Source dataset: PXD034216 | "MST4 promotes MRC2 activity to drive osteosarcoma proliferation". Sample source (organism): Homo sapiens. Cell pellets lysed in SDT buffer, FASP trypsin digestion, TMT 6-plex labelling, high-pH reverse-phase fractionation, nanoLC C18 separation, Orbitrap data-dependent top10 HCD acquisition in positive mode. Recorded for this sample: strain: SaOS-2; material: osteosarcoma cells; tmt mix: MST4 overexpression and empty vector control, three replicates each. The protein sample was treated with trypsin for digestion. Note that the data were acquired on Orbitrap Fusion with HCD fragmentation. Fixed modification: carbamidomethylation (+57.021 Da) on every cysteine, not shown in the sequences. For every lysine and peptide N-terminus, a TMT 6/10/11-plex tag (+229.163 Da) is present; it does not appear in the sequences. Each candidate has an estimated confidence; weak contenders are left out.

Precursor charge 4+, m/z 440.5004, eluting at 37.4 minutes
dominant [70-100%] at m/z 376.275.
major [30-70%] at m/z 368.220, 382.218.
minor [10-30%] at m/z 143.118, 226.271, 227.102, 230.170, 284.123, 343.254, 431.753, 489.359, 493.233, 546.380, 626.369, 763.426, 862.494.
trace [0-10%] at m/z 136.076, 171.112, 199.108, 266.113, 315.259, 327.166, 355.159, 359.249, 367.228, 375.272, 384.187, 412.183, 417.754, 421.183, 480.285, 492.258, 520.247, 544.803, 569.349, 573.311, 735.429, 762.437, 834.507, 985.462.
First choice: HPENYDLATLK
Assignment confidence: 0.90
Modified residues: only the fixed ones
Molecular formula: C74[13C]8H129N17[15N]2O23
Theoretical neutral mass: 1757.9718 Da
Mass error: +0.4 ppm
Matched intensity: 31%
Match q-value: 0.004
Measured neutral mass: 1757.972 Da
Fragment matches: imm Y at 136.076; cleaved tag at 230.170; y(1)-NH3 at 359.249; b(1) at 367.228; y(1) at 376.275; y(2) at 489.359; b(6)²⁺ at 493.233; b(6) at 985.462